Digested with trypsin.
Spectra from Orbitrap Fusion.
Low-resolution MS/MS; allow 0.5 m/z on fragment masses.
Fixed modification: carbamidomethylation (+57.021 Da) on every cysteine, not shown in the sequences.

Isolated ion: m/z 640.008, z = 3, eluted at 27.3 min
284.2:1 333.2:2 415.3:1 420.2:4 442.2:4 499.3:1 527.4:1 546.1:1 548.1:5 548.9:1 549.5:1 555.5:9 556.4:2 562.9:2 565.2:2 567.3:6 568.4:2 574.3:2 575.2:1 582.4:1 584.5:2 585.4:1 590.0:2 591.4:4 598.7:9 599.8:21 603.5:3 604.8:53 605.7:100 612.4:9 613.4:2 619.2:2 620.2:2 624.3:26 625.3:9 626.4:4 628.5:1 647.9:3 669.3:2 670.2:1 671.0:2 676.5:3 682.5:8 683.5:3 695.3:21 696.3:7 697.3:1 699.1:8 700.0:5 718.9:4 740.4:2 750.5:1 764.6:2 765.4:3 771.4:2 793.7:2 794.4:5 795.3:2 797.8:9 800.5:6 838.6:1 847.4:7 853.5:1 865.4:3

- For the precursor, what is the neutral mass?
  The expression (m/z − 1.00728) × 3 evaluates to 1917.002 Da.

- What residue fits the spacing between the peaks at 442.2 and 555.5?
  The difference is 113.3, which corresponds to leucine or isoleucine (L/I), residue mass 113.1.

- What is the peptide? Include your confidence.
    LKEAISEGPQAVAGFSSAR [99%]

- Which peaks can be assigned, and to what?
  420.2 [y4], 567.3 [y5], 624.3 [y6], 695.3 [y7], 794.4 [y8], 865.4 [y9], 574.3 [y12(2+)], 682.5 [y14(2+)], 442.2 [b4], 555.5 [b5], 771.4 [b7], 562.9 [b11(2+)], 612.4 [b12(2+)], 647.9 [b13(2+)], 676.5 [b14(2+)], 847.4 [y9-H2O], 800.5 [a8], 556.4 [b5 M+1], 568.4 [y5 M+1], 696.3 [y7 M+1], 795.3 [y8 M+1]

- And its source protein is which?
  Formate dehydrogenase subunit alpha (fdhF, A0ABT5UUH0), residues 304 to 322; number of other genes with the same peptide: 2.